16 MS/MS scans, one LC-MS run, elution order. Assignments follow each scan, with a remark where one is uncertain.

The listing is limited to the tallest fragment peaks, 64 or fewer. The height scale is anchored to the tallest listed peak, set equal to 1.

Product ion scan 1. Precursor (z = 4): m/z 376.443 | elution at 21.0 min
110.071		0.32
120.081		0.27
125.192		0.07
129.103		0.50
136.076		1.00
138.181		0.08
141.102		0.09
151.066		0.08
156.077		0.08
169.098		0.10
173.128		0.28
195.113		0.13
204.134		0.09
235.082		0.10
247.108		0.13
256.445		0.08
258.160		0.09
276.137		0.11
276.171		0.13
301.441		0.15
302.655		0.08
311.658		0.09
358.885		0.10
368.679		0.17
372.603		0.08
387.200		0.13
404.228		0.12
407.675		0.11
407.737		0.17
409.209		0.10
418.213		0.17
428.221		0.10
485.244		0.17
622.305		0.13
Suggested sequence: KFQYTVNHSGH[Carbamidomethyl]K
Estimated probability: 45%
Also possible: KFQYTVNH[Carbamidomethyl]SGHK (20%); KFQYTVNHSGHK[Carbamidomethyl] (5%)
Measured neutral mass: 1501.743 Da
Fragment assignments (best match): imm(H) = 110.07; imm(F) = 120.08; y1-18 = 129.10; imm(Y) = 136.08; b2-18 = 258.16; FQ internal = 276.14; b2 = 276.17; y5-18^2 = 302.66; y5^2 = 311.66; y6^2 = 368.68; b3-17 = 387.20; b3 = 404.23; y7-18^2 = 409.21; y7^2 = 418.21; y4 = 485.24; y5 = 622.31

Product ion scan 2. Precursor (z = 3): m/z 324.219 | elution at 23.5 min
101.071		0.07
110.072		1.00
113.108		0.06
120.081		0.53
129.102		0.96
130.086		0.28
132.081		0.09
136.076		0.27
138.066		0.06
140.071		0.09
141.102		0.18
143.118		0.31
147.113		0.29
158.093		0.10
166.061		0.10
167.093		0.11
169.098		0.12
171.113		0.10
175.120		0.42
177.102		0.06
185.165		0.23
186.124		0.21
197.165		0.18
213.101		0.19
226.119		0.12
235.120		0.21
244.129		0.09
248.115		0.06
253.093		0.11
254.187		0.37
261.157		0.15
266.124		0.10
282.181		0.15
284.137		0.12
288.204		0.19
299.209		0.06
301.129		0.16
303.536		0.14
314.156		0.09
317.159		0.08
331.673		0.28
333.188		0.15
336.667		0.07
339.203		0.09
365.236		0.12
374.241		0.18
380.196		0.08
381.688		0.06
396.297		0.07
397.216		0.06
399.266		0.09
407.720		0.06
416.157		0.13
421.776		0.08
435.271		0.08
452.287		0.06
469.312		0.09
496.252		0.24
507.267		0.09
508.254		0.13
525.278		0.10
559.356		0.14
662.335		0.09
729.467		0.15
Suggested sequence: KLGLK[Carbamidomethyl]LNK
Estimated probability: 60%
Also possible: K[Carbamidomethyl]LGLKLNK (5%)
Measured neutral mass: 969.635 Da
Fragment assignments (best match): y1-18 = 129.10; y1-17 = 130.09; b3-18^2 = 141.10; y1 = 147.11; y2-17 = 244.13; y2 = 261.16; b3-17 = 282.18; b3 = 299.21; y6^2 = 365.24; y3 = 374.24; y7^2 = 421.78; y4 = 559.36; y6 = 729.47

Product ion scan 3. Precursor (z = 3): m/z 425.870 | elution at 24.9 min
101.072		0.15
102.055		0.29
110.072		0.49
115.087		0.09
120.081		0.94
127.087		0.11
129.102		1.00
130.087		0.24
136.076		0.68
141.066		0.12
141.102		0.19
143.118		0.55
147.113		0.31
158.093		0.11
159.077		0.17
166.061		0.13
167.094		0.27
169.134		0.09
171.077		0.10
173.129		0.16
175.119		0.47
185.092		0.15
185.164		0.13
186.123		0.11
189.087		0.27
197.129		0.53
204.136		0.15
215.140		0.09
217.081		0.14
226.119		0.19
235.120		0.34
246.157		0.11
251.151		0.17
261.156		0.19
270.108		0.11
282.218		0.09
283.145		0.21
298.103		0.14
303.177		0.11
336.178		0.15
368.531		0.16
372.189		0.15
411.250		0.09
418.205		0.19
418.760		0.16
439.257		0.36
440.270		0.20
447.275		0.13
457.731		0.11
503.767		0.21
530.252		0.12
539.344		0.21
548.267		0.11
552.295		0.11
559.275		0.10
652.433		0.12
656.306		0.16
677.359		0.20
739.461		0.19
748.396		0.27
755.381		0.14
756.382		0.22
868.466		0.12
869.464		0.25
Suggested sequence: SEFYASEASKR selected as M+1
Estimated probability: 40%
Measured neutral mass: 1274.588 Da (M+1 peak)
Fragment assignments: imm(E) = 102.06; imm(F) = 120.08; imm(Y) = 136.08; y1-17 = 158.09; y1 = 175.12; a2 = 189.09; b2 = 217.08; y6 = 677.36; y7 = 748.40

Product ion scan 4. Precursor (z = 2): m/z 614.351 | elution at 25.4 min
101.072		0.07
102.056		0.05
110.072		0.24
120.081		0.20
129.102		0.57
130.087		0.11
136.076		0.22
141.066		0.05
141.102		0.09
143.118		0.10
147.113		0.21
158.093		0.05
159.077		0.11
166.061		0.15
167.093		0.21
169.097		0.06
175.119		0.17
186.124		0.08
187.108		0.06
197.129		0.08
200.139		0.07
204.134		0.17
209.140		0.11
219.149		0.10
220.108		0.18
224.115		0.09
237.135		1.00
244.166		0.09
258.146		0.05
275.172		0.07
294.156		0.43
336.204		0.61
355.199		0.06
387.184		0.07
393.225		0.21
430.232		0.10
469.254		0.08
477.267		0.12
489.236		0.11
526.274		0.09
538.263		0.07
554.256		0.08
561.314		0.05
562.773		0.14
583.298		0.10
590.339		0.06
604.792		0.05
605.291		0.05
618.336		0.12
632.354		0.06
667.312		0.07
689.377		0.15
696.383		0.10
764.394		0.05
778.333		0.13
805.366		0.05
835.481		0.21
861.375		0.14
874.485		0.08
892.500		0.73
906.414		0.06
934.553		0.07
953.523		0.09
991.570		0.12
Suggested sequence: unassigned
Measured neutral mass: 1226.687 Da

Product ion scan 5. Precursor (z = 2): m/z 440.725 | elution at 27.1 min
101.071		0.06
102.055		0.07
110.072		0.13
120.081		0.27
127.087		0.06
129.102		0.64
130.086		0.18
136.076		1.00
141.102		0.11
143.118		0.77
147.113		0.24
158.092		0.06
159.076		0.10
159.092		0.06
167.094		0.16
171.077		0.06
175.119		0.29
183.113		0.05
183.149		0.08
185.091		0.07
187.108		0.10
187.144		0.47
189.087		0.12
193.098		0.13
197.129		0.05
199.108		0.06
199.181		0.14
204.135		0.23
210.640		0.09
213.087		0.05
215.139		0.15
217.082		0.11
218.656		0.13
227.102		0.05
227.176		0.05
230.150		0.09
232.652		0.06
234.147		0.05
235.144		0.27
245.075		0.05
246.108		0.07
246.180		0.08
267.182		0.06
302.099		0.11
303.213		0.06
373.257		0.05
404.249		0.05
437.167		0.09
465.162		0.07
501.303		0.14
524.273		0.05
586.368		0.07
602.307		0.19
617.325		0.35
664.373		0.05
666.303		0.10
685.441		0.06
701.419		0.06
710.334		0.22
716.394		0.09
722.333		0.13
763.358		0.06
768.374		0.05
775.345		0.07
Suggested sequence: [Carbamidomethyl]-IGEDYVK
Estimated probability: 65%
Measured neutral mass: 879.435 Da
Fragment assignments: imm(E) = 102.06; y1-18 = 129.10; y1-17 = 130.09; imm(Y) = 136.08; a1 = 143.12; y1 = 147.11; y2 = 246.18; GED internal = 302.10; GEDY internal = 465.16; y4 = 524.27; y6 = 710.33

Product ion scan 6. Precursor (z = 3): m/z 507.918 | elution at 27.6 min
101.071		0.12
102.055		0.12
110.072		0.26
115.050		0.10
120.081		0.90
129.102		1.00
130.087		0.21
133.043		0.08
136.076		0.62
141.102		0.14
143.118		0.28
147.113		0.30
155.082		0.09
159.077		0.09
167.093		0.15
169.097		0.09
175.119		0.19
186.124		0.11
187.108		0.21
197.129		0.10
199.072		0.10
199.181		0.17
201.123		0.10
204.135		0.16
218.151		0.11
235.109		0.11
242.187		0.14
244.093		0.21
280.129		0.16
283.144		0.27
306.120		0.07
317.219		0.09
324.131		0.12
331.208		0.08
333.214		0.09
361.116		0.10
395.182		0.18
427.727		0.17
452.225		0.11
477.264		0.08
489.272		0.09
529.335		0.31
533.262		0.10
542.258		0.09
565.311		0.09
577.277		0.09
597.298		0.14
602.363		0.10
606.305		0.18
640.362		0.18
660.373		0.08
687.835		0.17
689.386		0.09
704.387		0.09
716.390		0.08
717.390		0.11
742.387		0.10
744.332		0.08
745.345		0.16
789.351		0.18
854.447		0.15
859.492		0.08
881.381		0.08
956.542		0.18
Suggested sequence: FYEEVHDLE[Carbamidomethyl]RK
Estimated probability: 70%
Measured neutral mass: 1520.732 Da
Fragment assignments: imm(E) = 102.06; imm(H) = 110.07; imm(F) = 120.08; y1-18 = 129.10; y1-17 = 130.09; imm(Y) = 136.08; y1 = 147.11; a2 = 283.14; y6^2 = 427.73; y7^2 = 477.26; y9-18^2 = 597.30; y4 = 602.36; y9^2 = 606.31; y10^2 = 687.84; y5 = 717.39; y6 = 854.45

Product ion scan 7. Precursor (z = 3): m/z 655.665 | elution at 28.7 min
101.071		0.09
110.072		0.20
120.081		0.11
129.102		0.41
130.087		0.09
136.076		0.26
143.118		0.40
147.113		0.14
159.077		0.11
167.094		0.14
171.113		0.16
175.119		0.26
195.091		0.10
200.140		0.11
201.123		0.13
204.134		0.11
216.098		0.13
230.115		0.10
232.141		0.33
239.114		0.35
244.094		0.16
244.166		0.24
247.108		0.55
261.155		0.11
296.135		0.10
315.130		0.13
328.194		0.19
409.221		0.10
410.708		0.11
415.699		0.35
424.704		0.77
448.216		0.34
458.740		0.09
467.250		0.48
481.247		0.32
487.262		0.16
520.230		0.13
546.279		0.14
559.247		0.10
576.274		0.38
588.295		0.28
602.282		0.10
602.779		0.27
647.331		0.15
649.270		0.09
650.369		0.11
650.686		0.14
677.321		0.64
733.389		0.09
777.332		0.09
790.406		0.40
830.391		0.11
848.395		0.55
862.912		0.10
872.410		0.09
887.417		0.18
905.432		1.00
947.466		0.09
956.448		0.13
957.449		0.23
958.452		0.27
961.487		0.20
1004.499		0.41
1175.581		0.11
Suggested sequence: THGIHTSNIVDLTQTD[Carbamidomethyl]R
Estimated probability: 70%
Measured neutral mass: 1963.973 Da
Fragment assignments: imm(Q) = 101.07; imm(H) = 110.07; GI-28 internal = 143.12; GI internal = 171.11; y1 = 175.12; y3-17^2 = 216.10; TQ internal = 230.12; b2 = 239.11; b3 = 296.14; b4 = 409.22; b8-18^2 = 415.70; b8^2 = 424.70; y3 = 448.22; b9^2 = 481.25; b5 = 546.28; y4-17 = 559.25; y4 = 576.27; b11^2 = 588.30; b6 = 647.33; y5 = 677.32; y6 = 790.41; b8-18 = 830.39; b8 = 848.40; y7-18 = 887.42; y7 = 905.43; b9 = 961.49; y8 = 1004.50; b11 = 1175.58

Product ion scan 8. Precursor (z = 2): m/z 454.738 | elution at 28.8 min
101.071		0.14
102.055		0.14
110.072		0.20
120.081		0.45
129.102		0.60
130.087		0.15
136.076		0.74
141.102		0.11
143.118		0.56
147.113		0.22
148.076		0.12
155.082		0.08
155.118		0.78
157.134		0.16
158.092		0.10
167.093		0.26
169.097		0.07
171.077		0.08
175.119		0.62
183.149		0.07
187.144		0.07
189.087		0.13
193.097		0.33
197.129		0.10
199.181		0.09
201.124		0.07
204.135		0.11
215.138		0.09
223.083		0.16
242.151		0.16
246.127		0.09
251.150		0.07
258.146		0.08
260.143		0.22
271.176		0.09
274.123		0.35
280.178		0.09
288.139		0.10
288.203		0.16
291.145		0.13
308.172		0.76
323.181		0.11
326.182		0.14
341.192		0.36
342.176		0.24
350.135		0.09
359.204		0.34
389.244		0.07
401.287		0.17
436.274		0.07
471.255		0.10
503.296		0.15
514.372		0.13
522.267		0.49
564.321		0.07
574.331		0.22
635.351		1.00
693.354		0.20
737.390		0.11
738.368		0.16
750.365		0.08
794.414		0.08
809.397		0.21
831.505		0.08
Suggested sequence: [Carbamidomethyl]-IGEYLEK
Estimated probability: 35%
Measured neutral mass: 907.461 Da
Fragment assignments: imm(E) = 102.06; y1-18 = 129.10; y1-17 = 130.09; imm(Y) = 136.08; a1 = 143.12; y1 = 147.11; y2-18 = 258.15; y3 = 389.24; y6 = 738.37

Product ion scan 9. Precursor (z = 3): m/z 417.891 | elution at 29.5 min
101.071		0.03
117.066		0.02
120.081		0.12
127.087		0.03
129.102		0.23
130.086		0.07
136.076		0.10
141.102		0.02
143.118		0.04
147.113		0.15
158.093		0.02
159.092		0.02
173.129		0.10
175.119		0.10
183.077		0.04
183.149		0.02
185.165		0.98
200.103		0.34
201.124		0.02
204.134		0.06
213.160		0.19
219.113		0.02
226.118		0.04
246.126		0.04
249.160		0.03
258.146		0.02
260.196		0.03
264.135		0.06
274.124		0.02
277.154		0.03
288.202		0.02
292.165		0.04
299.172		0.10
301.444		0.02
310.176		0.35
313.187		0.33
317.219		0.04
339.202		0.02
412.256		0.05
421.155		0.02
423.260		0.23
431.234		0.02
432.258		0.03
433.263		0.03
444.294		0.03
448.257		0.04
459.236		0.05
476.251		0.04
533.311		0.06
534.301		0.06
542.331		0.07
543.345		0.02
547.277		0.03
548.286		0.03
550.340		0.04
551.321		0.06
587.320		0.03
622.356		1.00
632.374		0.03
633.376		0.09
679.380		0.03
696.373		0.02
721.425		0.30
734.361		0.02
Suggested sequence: K[Carbamyl]MGVPYC[Carbamidomethyl]IIK
Estimated probability: 30%
Measured neutral mass: 1250.651 Da
Fragment assignments: y1-18 = 129.10; y1-17 = 130.09; imm(Y) = 136.08; y1 = 147.11; y2 = 260.20; b4 = 459.24; y4 = 533.31; y5 = 696.37

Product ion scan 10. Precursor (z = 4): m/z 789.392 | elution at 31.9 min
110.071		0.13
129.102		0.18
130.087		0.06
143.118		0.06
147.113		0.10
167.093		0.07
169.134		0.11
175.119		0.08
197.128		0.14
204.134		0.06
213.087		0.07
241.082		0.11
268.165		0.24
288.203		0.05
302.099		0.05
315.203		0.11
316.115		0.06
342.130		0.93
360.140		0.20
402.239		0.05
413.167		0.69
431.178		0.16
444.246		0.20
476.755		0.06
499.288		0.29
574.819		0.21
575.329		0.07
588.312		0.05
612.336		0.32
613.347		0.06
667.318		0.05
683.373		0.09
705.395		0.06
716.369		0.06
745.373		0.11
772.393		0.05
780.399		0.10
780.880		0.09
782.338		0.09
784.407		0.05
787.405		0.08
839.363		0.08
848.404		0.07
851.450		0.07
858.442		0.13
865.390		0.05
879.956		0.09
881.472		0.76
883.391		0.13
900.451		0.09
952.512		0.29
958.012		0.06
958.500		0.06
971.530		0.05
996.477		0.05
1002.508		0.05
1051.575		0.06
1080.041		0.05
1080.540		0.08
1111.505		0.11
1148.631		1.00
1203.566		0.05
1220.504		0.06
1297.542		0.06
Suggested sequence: RPSPNDDTLDEGVGLVH[Carbamidomethyl]SSTAAEHIPSPAK
Estimated probability: 30%
Also possible: RPSPNDDTLDEGVGLVHSSTAAE[Carbamidomethyl]HIPSPAK (25%); RPSPNDDTLDEGVGLVHSSTAAEH[Carbamidomethyl]IPSPAK (15%)
Measured neutral mass: 3153.539 Da
Fragment assignments (best match): imm(H) = 110.07; y1-18 = 129.10; y1-17 = 130.09; y1 = 147.11; y3 = 315.20; y4 = 402.24; y5 = 499.29; b6 = 667.32; y14^2 = 745.37; b7 = 782.34; b24^3 = 848.40; y16^2 = 851.45; b8-18 = 865.39; y17^2 = 879.96; b8 = 883.39; y19^2 = 958.01; b9 = 996.48; y21^2 = 1080.04; y21^2 13C = 1080.54; b10 = 1111.51; b23^2 = 1203.57

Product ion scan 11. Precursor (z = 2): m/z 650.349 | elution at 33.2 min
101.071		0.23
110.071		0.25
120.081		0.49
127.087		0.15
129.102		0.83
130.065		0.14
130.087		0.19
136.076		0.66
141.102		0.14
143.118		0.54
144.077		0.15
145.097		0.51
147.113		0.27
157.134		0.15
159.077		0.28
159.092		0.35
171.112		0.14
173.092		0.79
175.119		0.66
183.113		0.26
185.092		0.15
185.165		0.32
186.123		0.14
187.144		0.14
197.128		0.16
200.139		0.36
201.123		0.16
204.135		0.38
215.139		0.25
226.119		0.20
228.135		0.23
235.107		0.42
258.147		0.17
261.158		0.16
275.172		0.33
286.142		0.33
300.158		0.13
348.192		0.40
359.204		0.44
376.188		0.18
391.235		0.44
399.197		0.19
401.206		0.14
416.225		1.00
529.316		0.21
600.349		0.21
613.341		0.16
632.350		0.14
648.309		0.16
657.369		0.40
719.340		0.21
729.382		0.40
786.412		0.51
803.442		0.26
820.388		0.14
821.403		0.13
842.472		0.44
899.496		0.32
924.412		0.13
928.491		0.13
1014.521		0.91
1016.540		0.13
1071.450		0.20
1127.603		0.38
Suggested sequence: unidentified
Measured neutral mass: 1298.683 Da

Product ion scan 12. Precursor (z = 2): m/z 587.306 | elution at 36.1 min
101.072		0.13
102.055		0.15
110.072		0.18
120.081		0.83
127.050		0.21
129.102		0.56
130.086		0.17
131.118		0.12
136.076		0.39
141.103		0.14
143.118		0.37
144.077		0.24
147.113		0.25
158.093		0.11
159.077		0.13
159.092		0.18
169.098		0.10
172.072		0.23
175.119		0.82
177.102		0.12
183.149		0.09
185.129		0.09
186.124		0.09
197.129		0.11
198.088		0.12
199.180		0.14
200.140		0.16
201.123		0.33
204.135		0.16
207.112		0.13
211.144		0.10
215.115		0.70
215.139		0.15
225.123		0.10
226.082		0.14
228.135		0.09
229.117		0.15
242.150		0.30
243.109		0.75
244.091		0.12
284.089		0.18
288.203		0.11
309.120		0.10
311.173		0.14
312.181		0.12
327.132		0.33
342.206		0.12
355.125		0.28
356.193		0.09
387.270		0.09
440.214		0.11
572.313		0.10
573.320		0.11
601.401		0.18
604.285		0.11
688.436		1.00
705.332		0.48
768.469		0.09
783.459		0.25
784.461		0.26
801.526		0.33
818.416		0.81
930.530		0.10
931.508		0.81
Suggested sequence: [Carbamidomethyl]-NAILTQWDR
Estimated probability: 85%
Share of listed intensity explained: 36% | Bond coverage: 6 of 8 | Measured neutral mass: 1172.597 Da
Fragment assignments: imm(Q) = 101.07; a1 = 144.08; y1-17 = 158.09; imm(W) = 159.09; b1 = 172.07; y1 = 175.12; a2 = 215.12; b2-17 = 226.08; b2 = 243.11; b3 = 356.19; y4 = 604.29; y5 = 705.33; y6 = 818.42; y7 = 931.51

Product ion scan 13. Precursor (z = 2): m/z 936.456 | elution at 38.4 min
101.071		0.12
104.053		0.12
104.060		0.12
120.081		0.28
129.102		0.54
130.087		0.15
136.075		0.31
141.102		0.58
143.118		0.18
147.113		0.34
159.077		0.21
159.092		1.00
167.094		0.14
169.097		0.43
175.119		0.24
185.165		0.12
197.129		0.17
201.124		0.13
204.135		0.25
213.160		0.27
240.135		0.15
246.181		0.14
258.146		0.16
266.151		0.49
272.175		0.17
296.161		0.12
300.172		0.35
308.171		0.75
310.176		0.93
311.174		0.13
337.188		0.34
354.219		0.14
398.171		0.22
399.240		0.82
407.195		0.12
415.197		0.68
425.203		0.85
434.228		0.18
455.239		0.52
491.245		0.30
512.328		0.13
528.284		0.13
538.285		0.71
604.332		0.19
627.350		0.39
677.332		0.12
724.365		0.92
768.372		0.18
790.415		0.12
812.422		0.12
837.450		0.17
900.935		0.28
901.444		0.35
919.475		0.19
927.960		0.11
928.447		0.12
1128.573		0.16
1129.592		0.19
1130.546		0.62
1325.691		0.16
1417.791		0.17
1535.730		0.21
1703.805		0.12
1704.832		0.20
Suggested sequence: APPAPSGSGEVDELFD[Carbamidomethyl]VK
Estimated probability: 10%
Also possible: APPAPSGSGEVDE[Carbamidomethyl]LFDVK (10%); APPAPSGSGEVD[Carbamidomethyl]ELFDVK (10%); APPAPSGSGE[Carbamidomethyl]VDELFDVK (10%)
Measured neutral mass: 1870.897 Da
Fragment assignments (best match): imm(F) = 120.08; y1-18 = 129.10; y1-17 = 130.09; a2 = 141.10; y1 = 147.11; b2 = 169.10; y2 = 246.18; b3 = 266.15; b4 = 337.19; y14^2 = 768.37; y17^2 = 900.94; y17^2 13C = 901.44; y14 = 1535.73; y16 = 1703.81

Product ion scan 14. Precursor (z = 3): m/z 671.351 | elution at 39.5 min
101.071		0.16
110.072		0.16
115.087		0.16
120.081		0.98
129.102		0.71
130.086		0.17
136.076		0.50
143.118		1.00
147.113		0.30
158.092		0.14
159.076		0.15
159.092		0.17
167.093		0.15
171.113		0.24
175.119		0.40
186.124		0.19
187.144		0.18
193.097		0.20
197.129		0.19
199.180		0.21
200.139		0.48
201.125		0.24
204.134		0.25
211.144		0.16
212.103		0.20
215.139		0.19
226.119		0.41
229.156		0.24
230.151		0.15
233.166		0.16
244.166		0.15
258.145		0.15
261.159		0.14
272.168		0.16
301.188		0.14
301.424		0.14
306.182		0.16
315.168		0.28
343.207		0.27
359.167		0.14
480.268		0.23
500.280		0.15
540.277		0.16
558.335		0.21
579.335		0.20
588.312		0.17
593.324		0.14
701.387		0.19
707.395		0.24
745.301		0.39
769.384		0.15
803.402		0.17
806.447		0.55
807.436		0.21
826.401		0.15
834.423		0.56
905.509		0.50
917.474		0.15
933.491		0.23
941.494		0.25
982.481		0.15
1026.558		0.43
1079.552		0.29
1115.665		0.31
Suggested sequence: YVRPGGGFVPNFQLFE[Carbamidomethyl]K
Estimated probability: 35%
Measured neutral mass: 2011.031 Da
Fragment assignments: imm(Q) = 101.07; imm(F) = 120.08; y1-18 = 129.10; y1-17 = 130.09; imm(Y) = 136.08; y1 = 147.11; y2^2 = 167.09; PGG internal = 212.10; y2-18 = 315.17; PNF internal = 359.17; y8^2 = 540.28; y4 = 593.32; b8 = 834.42; b9 = 933.49; y7 = 982.48; y8 = 1079.55

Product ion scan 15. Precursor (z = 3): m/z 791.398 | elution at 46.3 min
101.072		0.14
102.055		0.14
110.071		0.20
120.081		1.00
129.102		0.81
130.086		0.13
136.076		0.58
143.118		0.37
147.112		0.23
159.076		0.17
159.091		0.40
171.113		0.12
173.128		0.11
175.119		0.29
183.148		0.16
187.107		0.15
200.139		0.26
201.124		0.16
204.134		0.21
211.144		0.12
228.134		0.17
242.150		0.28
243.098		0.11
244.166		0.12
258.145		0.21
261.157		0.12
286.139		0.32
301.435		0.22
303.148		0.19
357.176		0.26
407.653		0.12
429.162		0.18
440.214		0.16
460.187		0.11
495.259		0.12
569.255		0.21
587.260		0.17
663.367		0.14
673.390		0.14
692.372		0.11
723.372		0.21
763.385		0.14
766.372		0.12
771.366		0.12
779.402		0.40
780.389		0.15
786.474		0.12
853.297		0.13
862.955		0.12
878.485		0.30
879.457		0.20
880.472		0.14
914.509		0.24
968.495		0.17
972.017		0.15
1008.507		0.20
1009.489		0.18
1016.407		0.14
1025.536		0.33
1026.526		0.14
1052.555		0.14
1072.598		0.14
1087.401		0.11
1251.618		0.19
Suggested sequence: [Carbamidomethyl]-VEATEPTTSFNLFVGNLNFSK
Estimated probability: 30%
Also possible: VE[Carbamidomethyl]ATEPTTSFNLFVGNLNFSK (10%)
Measured neutral mass: 2371.172 Da
Fragment assignments (best match): imm(E) = 102.06; imm(F) = 120.08; a1 = 129.10; y1-17 = 130.09; y1 = 147.11; a2 = 258.15; b2 = 286.14; b3 = 357.18; b4-18 = 440.21; y4 = 495.26; b5-18 = 569.26; b5 = 587.26; y7 = 779.40; y18^2 = 1008.51; y9 = 1025.54

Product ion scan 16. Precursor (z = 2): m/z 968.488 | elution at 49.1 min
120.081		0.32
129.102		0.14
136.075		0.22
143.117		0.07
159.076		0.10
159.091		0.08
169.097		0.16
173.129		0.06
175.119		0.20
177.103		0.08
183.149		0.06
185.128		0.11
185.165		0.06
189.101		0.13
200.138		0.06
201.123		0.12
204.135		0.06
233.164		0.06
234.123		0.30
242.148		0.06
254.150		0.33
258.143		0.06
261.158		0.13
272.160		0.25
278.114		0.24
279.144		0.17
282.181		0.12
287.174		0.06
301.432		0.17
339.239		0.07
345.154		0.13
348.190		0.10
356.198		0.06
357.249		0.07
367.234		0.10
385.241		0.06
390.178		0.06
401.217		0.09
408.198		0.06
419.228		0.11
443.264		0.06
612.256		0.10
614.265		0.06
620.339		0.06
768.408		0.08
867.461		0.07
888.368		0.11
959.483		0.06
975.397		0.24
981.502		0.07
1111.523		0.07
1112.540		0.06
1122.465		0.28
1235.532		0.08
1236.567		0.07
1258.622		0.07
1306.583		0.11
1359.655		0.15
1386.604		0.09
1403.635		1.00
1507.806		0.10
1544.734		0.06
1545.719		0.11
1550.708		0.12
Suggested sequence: LASLFPALFSFENYC[Carbamidomethyl]R selected as M+1
Estimated probability: 90%
Share of listed intensity explained: 60% | Bond coverage: 10 of 15 | Species: Equus caballus | Measured neutral mass: 1934.961 Da (M+1 peak)
Fragment assignments: imm(F) = 120.08; imm(Y) = 136.08; AS internal = 159.08; PA internal = 169.10; SL-28 internal = 173.13; y1 = 175.12; b2 = 185.13; SL internal = 201.12; LF-28 internal = 233.16; b3-18 = 254.15; LF internal = 261.16; b3 = 272.16; NY internal = 278.11; PAL internal = 282.18; SLF internal = 348.19; a4 = 357.25; b4-18 = 367.23; b4 = 385.24; ASLF internal = 419.23; y4 = 612.26; y6 = 888.37; y7 = 975.40; y8 = 1122.47; y10 = 1306.58; y11-17 = 1386.60; y11 = 1403.64; y12 = 1550.71

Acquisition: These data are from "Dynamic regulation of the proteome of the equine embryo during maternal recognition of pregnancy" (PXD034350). Source species: Equus caballus. Sample details: material: embryo (conceptus). The proteins were cleaved with trypsin. Acquired on Q Exactive HF with HCD.